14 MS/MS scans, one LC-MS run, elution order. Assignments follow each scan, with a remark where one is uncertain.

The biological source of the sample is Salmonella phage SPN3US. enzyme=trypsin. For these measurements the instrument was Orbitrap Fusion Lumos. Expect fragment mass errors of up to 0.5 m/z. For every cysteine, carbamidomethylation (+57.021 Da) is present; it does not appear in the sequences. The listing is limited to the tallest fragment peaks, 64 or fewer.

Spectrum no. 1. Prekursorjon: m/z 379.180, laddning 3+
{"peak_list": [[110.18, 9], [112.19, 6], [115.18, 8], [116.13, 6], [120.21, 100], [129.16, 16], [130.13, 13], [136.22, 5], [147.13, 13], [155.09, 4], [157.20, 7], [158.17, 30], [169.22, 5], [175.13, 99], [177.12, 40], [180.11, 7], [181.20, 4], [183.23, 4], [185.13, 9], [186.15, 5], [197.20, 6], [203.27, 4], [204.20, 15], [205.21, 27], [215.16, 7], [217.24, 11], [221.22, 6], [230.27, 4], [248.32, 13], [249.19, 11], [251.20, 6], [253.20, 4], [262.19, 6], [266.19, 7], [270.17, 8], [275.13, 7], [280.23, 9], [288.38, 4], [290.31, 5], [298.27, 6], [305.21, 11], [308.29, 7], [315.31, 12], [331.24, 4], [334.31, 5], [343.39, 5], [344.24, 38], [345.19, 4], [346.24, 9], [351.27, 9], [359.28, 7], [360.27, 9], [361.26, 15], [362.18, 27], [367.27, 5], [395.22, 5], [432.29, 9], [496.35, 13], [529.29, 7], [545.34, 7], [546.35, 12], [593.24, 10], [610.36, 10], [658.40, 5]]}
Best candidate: no confident match

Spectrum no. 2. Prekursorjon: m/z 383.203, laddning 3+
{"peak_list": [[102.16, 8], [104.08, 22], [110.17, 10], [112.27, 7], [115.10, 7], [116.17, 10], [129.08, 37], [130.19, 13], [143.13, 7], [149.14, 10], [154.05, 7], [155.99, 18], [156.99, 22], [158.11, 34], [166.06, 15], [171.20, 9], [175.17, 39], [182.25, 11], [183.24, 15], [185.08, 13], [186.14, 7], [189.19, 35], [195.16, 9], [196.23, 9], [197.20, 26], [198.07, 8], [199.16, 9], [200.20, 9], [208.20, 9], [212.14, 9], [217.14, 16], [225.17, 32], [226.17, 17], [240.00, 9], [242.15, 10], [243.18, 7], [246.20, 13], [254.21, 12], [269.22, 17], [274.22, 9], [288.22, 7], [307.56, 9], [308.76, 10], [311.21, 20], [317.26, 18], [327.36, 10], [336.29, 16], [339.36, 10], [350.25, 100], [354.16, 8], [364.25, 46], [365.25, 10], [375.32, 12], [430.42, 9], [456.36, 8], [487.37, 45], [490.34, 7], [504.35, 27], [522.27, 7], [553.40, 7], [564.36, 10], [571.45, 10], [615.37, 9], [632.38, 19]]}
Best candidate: no peptide assigned

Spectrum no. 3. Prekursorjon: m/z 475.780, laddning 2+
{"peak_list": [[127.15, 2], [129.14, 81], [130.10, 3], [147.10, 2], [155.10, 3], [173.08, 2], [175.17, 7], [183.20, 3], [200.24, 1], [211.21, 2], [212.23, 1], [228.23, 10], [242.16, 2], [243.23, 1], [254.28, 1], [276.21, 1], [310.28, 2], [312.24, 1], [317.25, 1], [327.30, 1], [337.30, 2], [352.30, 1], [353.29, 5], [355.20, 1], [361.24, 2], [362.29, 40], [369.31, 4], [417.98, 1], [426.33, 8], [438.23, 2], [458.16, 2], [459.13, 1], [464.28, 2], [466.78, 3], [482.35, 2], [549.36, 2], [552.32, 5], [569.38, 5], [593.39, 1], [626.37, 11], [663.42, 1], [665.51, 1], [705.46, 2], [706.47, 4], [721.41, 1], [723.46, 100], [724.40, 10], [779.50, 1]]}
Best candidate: VKPGSLGHR, probability 0.99
Peak labels: y7 723.46; y7++ 362.29; y6 626.37; b2 228.23; y7 13C 724.40; y8++ 426.33; y1 175.17; y7-H2O++ 353.29; y5 569.38; y5-NH3 552.32; y7-NH3 706.47; y3 369.31; prec-H2O++ 466.78; y4 482.35; y7-H2O 705.46

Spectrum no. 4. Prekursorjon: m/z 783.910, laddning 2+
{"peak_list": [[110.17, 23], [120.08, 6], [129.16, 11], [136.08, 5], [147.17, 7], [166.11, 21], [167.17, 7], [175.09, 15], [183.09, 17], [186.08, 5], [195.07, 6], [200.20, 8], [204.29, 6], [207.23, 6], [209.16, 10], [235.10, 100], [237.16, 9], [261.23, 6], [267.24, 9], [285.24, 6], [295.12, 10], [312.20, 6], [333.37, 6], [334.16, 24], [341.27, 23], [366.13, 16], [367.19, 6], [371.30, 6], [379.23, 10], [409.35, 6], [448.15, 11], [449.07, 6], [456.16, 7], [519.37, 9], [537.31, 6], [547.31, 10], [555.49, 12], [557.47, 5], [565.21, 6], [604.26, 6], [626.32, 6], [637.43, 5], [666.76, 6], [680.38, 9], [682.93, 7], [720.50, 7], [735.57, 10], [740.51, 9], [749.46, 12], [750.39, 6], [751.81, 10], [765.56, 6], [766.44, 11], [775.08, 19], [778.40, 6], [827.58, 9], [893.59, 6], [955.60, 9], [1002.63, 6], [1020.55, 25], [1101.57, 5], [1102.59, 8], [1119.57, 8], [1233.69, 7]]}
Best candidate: none found

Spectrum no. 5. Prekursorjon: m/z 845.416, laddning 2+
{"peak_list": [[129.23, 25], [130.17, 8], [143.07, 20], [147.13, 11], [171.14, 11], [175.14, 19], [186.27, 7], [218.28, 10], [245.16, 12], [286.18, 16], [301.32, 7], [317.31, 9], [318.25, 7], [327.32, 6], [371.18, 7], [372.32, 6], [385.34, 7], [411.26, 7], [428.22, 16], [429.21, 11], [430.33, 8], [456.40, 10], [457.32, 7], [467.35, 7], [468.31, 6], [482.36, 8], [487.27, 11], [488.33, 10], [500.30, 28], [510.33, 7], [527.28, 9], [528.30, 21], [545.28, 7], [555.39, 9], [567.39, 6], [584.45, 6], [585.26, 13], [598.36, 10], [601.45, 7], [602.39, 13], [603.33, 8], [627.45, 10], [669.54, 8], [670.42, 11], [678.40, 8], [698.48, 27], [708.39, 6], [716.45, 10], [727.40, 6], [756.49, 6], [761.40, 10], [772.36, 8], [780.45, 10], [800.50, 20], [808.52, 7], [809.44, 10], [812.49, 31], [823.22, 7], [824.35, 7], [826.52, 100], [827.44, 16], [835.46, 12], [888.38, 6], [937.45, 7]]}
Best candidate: no peptide assigned

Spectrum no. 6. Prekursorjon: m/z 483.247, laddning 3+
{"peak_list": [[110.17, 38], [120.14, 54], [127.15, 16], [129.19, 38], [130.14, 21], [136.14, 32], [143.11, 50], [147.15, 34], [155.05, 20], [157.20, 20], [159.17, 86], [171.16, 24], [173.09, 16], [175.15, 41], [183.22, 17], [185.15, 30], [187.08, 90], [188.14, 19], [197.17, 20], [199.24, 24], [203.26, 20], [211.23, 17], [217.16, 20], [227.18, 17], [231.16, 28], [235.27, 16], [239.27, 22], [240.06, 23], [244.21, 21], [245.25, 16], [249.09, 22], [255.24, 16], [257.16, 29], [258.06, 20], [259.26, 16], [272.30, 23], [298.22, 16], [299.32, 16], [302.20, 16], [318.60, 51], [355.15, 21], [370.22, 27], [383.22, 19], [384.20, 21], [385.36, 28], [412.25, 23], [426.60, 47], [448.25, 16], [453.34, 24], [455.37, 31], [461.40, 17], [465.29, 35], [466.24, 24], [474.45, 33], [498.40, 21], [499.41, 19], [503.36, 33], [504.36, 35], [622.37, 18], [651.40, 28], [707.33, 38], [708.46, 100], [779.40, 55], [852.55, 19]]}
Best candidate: none found

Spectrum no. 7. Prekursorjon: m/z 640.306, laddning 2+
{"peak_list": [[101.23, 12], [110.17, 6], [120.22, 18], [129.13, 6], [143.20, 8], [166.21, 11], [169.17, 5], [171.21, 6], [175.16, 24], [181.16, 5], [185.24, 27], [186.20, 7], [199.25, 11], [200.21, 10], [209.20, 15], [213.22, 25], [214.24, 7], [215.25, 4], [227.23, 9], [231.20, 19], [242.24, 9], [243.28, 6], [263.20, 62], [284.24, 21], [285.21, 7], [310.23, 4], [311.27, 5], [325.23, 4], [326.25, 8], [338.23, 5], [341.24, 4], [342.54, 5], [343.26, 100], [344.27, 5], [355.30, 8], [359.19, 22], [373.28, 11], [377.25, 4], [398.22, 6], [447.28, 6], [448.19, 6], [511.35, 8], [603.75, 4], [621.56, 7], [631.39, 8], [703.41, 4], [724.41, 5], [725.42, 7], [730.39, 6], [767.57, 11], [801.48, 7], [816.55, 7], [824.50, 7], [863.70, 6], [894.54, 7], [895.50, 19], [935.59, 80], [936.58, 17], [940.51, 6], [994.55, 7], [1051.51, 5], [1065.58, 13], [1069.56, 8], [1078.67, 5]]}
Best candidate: not identified

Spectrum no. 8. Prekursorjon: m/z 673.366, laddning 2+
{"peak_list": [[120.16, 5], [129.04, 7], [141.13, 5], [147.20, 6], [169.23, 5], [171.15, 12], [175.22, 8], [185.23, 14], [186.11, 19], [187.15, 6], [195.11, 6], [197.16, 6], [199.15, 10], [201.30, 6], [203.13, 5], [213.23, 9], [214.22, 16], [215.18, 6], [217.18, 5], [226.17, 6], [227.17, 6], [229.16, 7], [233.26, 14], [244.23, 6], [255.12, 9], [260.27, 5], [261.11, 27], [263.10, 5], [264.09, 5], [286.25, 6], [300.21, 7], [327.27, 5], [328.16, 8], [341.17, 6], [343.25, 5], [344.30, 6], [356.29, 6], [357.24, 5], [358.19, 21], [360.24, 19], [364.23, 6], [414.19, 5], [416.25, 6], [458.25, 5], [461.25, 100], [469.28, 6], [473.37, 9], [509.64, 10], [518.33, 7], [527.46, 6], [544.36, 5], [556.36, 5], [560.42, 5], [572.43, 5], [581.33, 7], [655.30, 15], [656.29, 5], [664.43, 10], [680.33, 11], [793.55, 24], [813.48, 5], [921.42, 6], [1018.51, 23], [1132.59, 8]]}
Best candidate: not identified

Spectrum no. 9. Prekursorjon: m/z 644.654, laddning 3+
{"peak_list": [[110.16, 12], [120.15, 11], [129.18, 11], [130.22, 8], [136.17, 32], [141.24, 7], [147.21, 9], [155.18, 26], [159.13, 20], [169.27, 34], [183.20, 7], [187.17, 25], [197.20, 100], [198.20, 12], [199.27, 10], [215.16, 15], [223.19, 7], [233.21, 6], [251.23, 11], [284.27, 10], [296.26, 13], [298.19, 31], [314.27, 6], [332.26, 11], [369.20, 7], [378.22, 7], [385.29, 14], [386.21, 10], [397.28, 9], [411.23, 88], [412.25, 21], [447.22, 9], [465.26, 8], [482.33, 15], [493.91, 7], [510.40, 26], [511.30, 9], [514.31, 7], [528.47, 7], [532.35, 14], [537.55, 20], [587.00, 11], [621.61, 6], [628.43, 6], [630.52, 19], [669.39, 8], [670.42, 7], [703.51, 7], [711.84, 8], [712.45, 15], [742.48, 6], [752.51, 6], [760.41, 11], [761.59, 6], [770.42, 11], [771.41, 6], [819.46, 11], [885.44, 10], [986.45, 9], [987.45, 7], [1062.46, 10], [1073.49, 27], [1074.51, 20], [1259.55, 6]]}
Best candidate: unassigned

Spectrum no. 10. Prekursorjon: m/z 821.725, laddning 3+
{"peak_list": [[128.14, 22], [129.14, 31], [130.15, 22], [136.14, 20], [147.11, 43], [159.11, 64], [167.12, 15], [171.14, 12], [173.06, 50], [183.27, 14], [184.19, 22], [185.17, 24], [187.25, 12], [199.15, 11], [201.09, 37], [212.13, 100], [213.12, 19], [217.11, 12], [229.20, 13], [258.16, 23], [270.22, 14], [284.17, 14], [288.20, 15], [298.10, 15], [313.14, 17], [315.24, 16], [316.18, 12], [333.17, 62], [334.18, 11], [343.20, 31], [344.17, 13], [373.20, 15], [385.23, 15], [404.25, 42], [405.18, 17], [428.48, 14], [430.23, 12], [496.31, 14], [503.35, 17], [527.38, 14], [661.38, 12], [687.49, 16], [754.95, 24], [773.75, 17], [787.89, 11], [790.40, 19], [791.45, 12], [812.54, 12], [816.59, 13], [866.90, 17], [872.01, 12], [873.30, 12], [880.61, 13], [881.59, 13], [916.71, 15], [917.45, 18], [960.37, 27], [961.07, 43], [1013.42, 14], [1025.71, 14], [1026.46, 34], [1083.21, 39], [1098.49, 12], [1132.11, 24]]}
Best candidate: none found

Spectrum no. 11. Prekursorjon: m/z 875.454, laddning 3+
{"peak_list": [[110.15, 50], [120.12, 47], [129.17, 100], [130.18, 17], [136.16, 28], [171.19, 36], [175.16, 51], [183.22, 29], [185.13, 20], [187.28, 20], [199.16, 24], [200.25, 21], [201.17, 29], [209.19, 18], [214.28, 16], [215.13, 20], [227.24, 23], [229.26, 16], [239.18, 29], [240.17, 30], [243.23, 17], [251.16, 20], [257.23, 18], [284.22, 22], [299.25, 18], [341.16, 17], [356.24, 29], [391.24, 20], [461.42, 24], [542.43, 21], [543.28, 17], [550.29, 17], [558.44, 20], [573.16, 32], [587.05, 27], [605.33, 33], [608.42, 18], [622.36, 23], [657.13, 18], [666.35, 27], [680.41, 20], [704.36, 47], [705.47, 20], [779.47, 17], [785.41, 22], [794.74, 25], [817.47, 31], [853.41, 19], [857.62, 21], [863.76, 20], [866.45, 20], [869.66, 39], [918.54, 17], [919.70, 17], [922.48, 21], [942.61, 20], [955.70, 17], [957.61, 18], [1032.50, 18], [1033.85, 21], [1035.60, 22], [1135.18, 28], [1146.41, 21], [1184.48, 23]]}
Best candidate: unidentified

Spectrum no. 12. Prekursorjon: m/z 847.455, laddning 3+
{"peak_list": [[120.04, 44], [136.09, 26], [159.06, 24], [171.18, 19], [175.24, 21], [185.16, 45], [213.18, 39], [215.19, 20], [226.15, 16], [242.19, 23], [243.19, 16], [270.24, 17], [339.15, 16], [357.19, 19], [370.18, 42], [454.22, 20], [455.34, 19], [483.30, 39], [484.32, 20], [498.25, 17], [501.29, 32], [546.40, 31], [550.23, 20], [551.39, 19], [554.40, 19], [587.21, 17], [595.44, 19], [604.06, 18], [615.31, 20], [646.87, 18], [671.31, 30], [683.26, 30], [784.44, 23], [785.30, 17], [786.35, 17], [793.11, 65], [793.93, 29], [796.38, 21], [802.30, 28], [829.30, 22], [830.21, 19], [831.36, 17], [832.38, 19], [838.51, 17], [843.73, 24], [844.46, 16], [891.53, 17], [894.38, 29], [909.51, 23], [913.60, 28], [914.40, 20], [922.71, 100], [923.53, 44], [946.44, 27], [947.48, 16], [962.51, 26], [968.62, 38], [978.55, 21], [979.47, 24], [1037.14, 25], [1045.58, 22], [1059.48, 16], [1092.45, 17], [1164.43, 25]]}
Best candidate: no reliable match

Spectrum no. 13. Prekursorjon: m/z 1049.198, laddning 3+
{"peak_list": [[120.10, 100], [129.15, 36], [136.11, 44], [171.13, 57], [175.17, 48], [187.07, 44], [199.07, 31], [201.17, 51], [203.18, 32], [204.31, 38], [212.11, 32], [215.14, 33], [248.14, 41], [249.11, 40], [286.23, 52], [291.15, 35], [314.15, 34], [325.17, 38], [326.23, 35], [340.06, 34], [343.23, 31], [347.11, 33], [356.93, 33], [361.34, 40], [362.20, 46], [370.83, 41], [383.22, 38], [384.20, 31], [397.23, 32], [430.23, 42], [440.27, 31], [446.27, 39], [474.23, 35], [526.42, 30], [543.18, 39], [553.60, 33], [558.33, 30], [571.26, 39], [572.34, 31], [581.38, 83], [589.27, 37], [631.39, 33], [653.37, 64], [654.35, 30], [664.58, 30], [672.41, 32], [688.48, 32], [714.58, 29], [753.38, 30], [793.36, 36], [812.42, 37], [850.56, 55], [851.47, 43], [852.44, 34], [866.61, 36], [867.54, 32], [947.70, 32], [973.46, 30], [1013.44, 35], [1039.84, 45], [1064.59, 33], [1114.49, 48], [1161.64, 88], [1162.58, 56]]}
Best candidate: unidentified

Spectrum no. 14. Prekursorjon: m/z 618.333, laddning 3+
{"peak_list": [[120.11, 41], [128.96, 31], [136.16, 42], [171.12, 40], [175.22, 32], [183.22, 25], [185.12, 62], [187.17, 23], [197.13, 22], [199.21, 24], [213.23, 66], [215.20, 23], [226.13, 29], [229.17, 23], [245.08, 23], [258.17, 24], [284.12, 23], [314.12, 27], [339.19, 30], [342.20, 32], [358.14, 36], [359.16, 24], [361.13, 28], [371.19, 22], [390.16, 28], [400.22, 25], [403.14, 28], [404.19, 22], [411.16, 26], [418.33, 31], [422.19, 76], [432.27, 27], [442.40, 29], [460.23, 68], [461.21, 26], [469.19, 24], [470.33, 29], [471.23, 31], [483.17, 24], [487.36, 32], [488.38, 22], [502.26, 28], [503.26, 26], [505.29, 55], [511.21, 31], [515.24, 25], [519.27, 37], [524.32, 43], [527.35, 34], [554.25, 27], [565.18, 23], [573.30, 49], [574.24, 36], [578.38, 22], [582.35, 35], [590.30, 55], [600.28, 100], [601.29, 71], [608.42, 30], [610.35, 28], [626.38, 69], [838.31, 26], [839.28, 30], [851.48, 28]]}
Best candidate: no confident match